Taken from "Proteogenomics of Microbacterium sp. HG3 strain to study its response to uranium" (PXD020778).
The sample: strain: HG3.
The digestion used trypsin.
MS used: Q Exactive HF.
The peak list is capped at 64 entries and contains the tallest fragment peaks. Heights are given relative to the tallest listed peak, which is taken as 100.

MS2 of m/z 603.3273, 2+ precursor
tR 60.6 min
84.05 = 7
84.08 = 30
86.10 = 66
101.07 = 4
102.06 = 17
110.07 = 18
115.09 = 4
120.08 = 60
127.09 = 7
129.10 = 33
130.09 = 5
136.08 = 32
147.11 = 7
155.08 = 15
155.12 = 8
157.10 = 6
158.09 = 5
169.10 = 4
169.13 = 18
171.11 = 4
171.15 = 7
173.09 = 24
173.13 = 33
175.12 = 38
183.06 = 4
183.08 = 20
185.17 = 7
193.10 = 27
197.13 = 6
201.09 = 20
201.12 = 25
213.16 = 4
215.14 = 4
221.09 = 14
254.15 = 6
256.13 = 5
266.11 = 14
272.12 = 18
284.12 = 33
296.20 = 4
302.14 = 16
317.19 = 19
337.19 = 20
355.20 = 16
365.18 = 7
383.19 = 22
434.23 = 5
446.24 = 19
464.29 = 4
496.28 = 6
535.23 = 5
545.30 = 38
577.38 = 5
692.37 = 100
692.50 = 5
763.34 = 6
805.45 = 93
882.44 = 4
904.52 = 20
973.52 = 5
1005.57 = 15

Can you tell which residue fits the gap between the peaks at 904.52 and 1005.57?
The residue matching the gap of 101.05 is threonine (T), residue mass 101.05.

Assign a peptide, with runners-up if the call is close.
EATVLFVEAAR
Est. probability: 0.90

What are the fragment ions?
Imm-E-H2O at 84.05; Imm-L/I at 86.10; a1+ at 102.06; Imm-F at 120.08; y1-NH3+ at 158.09; a2+ at 173.09; internal TV-CO at 173.13; y1+ at 175.12; b2-H2O+ at 183.08; internal VL-CO at 185.17; b2+ at 201.09; internal TV at 201.12; internal VL at 213.16; internal EAA at 272.12; b3-H2O+ at 284.12; b3+ at 302.14; y3+ at 317.19; b4-H2O+ at 383.19; y4+ at 446.24; b5-H2O+ at 496.28; y5+ at 545.30; y6+ at 692.37; y7+ at 805.45; y8+ at 904.52; y9+ at 1005.57

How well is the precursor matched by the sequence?
The expected m/z is 603.3299, making the error -4.3 ppm.

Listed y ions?
y1, y3, y4, y5, y6, y7, y8 and y9.

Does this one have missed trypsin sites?
There are none.